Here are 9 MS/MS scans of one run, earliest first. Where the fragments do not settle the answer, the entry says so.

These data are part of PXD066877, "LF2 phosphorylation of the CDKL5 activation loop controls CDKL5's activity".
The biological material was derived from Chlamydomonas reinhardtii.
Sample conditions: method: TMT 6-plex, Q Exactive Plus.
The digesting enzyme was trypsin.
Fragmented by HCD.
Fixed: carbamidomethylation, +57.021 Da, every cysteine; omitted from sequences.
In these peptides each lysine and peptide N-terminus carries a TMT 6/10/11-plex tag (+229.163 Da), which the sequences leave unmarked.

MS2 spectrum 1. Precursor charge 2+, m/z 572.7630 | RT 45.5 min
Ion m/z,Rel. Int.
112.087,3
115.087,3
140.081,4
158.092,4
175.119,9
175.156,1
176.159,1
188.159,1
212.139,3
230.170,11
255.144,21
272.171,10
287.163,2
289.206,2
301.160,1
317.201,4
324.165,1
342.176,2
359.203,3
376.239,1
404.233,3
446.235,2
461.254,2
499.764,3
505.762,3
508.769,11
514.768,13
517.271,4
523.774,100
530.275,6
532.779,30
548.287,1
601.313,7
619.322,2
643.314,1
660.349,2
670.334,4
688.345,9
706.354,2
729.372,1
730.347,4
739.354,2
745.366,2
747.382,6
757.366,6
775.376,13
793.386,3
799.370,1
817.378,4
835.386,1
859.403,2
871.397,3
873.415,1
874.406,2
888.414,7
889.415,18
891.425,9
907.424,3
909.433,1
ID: SSGS[Phospho]ASSPR, probability 90%
Assignments:
| m/z | ion |
|---|---|
| 112.09 | Imm-R-NH3 |
| 158.09 | y1-NH3 |
| 175.12 | y1 |
| 230.17 | whole tag |
| 255.14 | y2-NH3 |
| 272.17 | y2 |
| 289.21 | a1 |
| 317.20 | b1 |
| 342.18 | y3-NH3 |
| 359.20 | y3 |
| 376.24 | a2 |
| 404.23 | b2 |
| 446.24 | y4 |
| 461.25 | b3 |
| 517.27 | y5 |
| 523.77 | precursor-H3PO4^2 |
| 530.28 | b4-H3PO4 |
| 601.31 | b5-H3PO4 |
| 643.31 | y7-H3PO4 |
| 688.35 | b6-H3PO4 |
| 730.35 | y8-H3PO4 |
| 775.38 | b7-H3PO4 |

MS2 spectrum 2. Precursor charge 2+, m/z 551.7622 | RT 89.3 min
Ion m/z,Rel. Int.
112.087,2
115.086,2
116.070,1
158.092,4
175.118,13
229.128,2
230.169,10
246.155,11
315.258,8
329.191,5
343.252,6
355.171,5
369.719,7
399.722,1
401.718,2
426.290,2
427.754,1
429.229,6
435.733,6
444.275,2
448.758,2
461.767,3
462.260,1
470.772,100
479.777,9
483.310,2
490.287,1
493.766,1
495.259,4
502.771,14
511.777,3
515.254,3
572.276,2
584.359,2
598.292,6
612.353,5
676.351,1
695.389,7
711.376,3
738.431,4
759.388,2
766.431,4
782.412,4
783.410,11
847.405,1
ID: LM[Oxidation]GET[Phospho]AR, probability 99%
Assignments:
| m/z | ion |
|---|---|
| 112.09 | Imm-R-NH3 |
| 158.09 | y1-NH3 |
| 175.12 | y1 |
| 229.13 | y2-NH3 |
| 230.17 | whole tag |
| 246.16 | y2 |
| 315.26 | a1 |
| 329.19 | y3-H3PO4 |
| 343.25 | b1 |
| 426.29 | b2-CH4SO |
| 483.31 | b3-CH4SO |
| 490.29 | b2 |
| 502.77 | precursor-H3PO4^2 |
| 515.25 | y5-H3PO4 |
| 612.35 | b4-CH4SO |
| 676.35 | b4 |
| 759.39 | b5-H3PO4 |

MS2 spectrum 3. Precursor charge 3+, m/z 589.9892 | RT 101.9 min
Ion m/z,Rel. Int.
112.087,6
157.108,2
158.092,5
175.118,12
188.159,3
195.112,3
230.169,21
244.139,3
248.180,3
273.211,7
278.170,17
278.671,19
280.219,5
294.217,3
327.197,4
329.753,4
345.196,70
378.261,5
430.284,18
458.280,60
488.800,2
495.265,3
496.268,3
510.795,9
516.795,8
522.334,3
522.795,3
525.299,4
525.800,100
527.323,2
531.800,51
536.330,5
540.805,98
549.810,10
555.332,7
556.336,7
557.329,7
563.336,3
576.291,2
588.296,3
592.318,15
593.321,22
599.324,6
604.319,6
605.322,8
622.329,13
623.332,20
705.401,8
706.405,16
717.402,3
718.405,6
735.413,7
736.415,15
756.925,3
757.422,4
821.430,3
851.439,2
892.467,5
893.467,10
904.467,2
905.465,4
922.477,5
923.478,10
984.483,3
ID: KVSASGT[Phospho]PAAGAGR, probability 45%; or KVS[Phospho]ASGTPAAGAGR, probability 35%; or KVSAS[Phospho]GTPAAGAGR, probability 10%
The doubt is over which residue is modified.
Assignments, assuming the first:
| m/z | ion |
|---|---|
| 112.09 | Imm-R-NH3 |
| 157.11 | y1-H2O |
| 158.09 | y1-NH3 |
| 175.12 | y1 |
| 230.17 | whole tag |
| 294.22 | b1^2 |
| 378.26 | b3-H2O^2 |
| 536.33 | b7-H3PO4^2 |
| 557.33 | precursor-H3PO4^3 |
| 599.32 | y7 |
| 984.48 | y12-H3PO4 |

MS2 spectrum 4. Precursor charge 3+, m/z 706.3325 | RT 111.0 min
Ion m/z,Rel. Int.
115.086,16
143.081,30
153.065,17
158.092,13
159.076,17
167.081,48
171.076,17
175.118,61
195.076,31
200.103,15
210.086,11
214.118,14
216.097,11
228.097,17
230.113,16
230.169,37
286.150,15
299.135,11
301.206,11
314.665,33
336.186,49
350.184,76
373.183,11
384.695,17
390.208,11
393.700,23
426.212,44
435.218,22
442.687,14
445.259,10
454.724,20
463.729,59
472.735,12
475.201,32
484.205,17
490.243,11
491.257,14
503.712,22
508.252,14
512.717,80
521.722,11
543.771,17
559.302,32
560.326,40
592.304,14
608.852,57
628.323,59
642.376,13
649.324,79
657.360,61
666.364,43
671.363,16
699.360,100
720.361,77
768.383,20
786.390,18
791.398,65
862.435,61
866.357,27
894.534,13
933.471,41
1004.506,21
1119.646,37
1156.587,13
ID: ASGNS[Phospho]ASTGAAAAAAGTTSQR, probability 99%
Assignments:
| m/z | ion |
|---|---|
| 158.09 | y1-NH3 |
| 175.12 | y1 |
| 200.10 | internal GAA |
| 214.12 | internal AAA |
| 230.11 | internal TGA |
| 230.17 | whole tag |
| 286.15 | y2-NH3 |
| 301.21 | b1 |
| 373.18 | y3-NH3 |
| 390.21 | y3 |
| 445.26 | b3 |
| 491.26 | y4 |
| 559.30 | b4 |
| 592.30 | y5 |
| 628.32 | b5-H3PO4 |
| 649.32 | y6 |
| 699.36 | b6-H3PO4 |
| 720.36 | y7 |
| 786.39 | b7-H3PO4 |
| 791.40 | y8 |
| 862.44 | y9 |
| 866.36 | b7-H2O |
| 933.47 | y10 |
| 1004.51 | y11 |

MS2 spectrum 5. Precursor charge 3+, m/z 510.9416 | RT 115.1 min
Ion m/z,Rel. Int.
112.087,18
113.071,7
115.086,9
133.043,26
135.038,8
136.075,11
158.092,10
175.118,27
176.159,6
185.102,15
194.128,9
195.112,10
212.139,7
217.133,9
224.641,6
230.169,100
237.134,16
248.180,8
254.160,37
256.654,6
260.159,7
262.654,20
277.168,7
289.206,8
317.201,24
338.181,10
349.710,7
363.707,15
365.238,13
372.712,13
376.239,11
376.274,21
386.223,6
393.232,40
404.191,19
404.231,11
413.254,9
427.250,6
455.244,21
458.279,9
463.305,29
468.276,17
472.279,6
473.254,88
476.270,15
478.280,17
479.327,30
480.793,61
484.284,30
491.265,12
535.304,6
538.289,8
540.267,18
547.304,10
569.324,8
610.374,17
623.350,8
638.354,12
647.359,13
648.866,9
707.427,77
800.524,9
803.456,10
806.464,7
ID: SSS[Phospho]PRPFSK, probability 99%
Assignments:
| m/z | ion |
|---|---|
| 112.09 | Imm-R-NH3 |
| 230.17 | whole tag |
| 289.21 | a1 |
| 317.20 | b1 |
| 363.71 | b5-H3PO4^2 |
| 376.24 | a2 |
| 376.27 | y1 |
| 386.22 | b2-H2O |
| 404.23 | b2 |
| 463.31 | y2 |
| 472.28 | y6-NH3^2 |
| 473.25 | b3-H3PO4 |
| 478.28 | precursor-H3PO4^3 |
| 480.79 | y6^2 |
| 610.37 | y3 |
| 707.43 | y4 |

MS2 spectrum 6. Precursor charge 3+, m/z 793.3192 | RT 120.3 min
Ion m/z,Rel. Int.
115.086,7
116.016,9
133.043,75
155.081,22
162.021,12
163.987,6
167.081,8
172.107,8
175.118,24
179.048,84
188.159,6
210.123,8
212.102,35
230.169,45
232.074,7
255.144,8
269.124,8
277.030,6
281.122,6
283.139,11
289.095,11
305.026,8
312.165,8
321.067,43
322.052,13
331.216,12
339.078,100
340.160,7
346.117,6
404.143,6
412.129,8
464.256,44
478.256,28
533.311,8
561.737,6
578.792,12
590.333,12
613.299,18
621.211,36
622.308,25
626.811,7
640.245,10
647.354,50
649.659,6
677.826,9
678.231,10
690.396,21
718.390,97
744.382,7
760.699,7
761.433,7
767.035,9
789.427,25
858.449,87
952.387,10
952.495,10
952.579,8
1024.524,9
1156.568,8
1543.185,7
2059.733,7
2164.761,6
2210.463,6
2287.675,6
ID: TTTGGAAS[Phospho]PSNSAGACGPGGACC, probability 98%
Assignments:
| m/z | ion |
|---|---|
| 133.04 | Imm-C(cam) |
| 155.08 | internal GP |
| 179.05 | y1 |
| 212.10 | internal GPG |
| 230.17 | whole tag |
| 232.07 | internal AC |
| 269.12 | internal GPGG |
| 283.14 | internal PGGA |
| 289.10 | internal GAC |
| 321.07 | y2-H2O |
| 331.22 | b1 |
| 339.08 | y2 |
| 346.12 | internal GACG |
| 533.31 | b3 |
| 590.33 | b4 |
| 621.21 | y6 |
| 647.35 | b5 |
| 678.23 | y7 |
| 690.40 | a6 |
| 718.39 | b6 |
| 761.43 | a7 |
| 789.43 | b7 |
| 858.45 | b8-H3PO4 |
| 1156.57 | b11-H3PO4 |

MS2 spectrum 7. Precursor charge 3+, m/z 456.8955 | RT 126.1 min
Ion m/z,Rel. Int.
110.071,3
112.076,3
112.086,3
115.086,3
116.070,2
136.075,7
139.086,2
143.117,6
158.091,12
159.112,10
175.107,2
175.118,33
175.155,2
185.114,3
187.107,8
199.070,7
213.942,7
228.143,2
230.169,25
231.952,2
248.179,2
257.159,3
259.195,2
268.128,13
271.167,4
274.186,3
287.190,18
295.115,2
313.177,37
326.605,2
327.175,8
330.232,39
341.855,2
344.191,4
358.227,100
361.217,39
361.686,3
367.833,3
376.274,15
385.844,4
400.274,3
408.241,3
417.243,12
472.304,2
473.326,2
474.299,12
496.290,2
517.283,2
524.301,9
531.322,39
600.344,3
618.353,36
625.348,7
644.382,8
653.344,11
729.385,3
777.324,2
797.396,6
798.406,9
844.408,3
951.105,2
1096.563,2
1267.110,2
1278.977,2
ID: GAPS[Phospho]ESGLSVR, probability 99%
Assignments:
| m/z | ion |
|---|---|
| 112.09 | Imm-R-NH3 |
| 158.09 | y1-NH3 |
| 159.11 | internal SV-CO |
| 175.12 | y1 |
| 187.11 | internal SV |
| 230.17 | whole tag |
| 257.16 | y2-NH3 |
| 259.20 | a1 |
| 274.19 | y2 |
| 287.19 | b1 |
| 330.23 | a2 |
| 344.19 | y3-NH3 |
| 358.23 | b2 |
| 361.22 | y3 |
| 474.30 | y4 |
| 524.30 | b4-H3PO4 |
| 531.32 | y5 |
| 600.34 | y6-H2O |
| 618.35 | y6 |
| 653.34 | b5-H3PO4 |
| 729.39 | y7-H2O |
| 797.40 | b7-H3PO4 |

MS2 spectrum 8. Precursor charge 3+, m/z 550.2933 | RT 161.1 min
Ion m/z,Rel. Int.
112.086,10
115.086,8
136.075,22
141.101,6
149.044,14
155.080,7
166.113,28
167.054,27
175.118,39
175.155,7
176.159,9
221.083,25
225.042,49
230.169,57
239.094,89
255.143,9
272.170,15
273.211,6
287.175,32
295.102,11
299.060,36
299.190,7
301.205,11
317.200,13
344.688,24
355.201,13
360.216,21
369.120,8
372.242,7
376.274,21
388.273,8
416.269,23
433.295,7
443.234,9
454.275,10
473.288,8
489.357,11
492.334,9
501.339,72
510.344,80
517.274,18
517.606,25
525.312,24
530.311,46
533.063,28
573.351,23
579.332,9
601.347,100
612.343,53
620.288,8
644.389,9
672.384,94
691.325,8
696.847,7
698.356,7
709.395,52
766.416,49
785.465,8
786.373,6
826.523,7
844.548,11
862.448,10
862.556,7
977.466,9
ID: AATGAALGPSAS[Phospho]LPR, probability 95%
Assignments:
| m/z | ion |
|---|---|
| 112.09 | Imm-R-NH3 |
| 175.12 | y1 |
| 230.17 | whole tag |
| 255.14 | y2-NH3 |
| 272.17 | y2 |
| 273.21 | a1 |
| 301.21 | b1 |
| 355.20 | y7-H3PO4^2 |
| 372.24 | b2 |
| 454.28 | y4-H3PO4 |
| 473.29 | b3 |
| 525.31 | y5-H3PO4 |
| 530.31 | b4 |
| 573.35 | a5 |
| 601.35 | b5 |
| 612.34 | y6-H3PO4 |
| 644.39 | a6 |
| 672.38 | b6 |
| 709.40 | y7-H3PO4 |
| 766.42 | y8-H3PO4 |
| 785.47 | b7 |

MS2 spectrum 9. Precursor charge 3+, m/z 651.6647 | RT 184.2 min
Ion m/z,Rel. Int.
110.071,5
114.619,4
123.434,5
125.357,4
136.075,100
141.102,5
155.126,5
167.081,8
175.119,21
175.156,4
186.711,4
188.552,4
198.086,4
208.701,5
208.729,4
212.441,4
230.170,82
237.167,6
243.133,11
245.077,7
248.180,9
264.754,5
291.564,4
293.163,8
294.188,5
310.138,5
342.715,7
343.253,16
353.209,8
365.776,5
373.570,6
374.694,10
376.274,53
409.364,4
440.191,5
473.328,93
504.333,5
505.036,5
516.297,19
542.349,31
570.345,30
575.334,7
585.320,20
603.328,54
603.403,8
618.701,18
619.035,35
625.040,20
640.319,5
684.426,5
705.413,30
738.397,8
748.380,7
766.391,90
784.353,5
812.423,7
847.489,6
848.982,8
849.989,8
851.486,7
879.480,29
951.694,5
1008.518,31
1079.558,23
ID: TGQSYLEAAYS[Phospho]PK, probability 99%
Assignments:
| m/z | ion |
|---|---|
| 136.08 | Imm-Y |
| 230.17 | whole tag |
| 237.17 | y2^2 |
| 243.13 | internal LE |
| 353.21 | y4-H3PO4^2 |
| 376.27 | y1 |
| 473.33 | y2 |
| 516.30 | b3 |
| 542.35 | y3-H3PO4 |
| 575.33 | a4 |
| 585.32 | b4-H2O |
| 603.33 | b4 |
| 640.32 | y3 |
| 705.41 | y4-H3PO4 |
| 738.40 | a5 |
| 748.38 | b5-H2O |
| 766.39 | b5 |
| 847.49 | y6-H3PO4 |
| 851.49 | a6 |
| 879.48 | b6 |
| 1008.52 | b7 |
| 1079.56 | b8 |